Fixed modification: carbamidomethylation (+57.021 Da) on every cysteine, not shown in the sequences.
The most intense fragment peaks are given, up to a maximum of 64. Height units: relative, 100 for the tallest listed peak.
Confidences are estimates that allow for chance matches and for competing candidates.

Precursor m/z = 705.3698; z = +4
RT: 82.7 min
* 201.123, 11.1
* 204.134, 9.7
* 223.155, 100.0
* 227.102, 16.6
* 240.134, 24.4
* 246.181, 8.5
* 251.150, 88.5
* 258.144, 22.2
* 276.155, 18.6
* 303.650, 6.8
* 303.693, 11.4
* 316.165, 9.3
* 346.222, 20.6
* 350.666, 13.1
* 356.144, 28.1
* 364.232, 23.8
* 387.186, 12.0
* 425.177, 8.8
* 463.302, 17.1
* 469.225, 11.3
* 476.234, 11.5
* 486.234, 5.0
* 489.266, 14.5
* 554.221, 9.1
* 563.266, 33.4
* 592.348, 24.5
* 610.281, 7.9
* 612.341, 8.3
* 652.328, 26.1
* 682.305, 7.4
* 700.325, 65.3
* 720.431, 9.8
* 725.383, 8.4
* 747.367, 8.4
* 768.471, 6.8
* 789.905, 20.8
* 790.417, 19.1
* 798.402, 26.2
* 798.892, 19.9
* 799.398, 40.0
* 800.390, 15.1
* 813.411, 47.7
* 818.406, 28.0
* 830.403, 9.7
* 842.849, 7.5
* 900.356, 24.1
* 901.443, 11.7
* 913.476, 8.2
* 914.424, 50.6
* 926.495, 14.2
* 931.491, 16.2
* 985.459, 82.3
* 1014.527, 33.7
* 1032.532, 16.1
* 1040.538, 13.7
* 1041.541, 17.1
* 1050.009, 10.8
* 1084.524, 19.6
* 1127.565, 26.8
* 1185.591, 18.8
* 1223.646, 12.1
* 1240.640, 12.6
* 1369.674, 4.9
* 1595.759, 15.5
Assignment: HIIVEKPAFSTPEELSNIIHSAEEK - 99%
Theoretical neutral mass: 2817.4549 Da
Explained intensity: 57%
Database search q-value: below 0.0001
Taxon: Streptococcus mutans
Precursor neutral mass: 2817.450 Da
Order not fixed by the main ion series: H1-I2, P7-T11, P12-E13, A22-E23, E24-K25
Peak assignments:
mz,ion
223.155,a2
251.150,b2
700.325,y6
813.411,y7
563.266,y5
356.144,internal PEE
1127.565,y10
798.402,y14^2
592.348,b5
364.232,b3
258.144,y2-H2O
789.905,b14^2
346.222,b3-H2O
276.155,y2
1041.541,y9 13C
463.302,b4
227.102,internal PE
926.495,y8
1040.538,y9
350.666,y6^2
1240.640,y11
1223.646,y11-NH3
387.186,y3-H2O
476.234,y4
469.225,internal PEEL
201.123,internal LS
1050.009,y19^2
720.431,b6
316.165,internal PAF
425.177,internal HSAE
725.383,b13^2
612.341,b11^2
682.305,y6-H2O
1369.674,y12
Likely interfering peptide: IATMKGDTITVADFYNEVK, charge 3, m/z 706.03; its peaks: y2 246.181, y4 489.266, y5 652.328, y6 799.398, b8 818.406, y7 914.424, b9 931.491, y8 985.459, b10 1032.532, y9 1084.524

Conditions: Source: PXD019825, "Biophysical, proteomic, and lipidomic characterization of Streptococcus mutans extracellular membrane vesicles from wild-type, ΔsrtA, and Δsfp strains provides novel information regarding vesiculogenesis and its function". Source species: Streptococcus mutans serotype C. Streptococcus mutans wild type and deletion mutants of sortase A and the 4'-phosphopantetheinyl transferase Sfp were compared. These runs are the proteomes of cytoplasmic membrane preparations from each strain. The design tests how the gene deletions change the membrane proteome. Protease used: trypsin. Mass spectrometer: Q Exactive HF.